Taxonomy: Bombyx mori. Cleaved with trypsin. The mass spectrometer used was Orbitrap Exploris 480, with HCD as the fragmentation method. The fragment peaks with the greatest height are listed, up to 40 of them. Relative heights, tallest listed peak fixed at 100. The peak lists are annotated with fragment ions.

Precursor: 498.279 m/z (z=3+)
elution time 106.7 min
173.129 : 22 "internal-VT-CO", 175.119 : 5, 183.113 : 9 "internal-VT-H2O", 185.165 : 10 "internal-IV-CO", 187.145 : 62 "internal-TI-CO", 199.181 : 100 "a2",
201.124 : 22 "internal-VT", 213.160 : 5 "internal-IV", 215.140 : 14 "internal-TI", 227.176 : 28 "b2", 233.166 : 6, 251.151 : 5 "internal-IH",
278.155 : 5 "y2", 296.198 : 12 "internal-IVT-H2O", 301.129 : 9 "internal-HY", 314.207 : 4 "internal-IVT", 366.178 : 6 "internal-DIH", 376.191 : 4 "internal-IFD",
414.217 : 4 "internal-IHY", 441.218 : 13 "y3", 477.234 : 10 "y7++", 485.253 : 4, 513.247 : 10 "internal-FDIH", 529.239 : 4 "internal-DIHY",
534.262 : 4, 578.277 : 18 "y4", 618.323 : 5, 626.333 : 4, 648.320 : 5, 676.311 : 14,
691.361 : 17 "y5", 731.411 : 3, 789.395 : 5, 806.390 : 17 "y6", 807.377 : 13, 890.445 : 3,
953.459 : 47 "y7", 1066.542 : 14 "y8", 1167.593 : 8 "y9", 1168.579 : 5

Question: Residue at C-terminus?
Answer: That is lysine (K).

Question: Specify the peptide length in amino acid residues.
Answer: Length: 12 residues.

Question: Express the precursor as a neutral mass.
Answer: The calculation (m/z − 1.00728) × 3 returns 1491.815 Da.

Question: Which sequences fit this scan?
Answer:
#1 LIVTIFDIHYMK	0.99

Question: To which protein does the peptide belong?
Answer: Poly [ADP-ribose] polymerase (A0A8R1WHG7), residues 662 to 673; the same sequence is also encoded elsewhere (other genes: 1).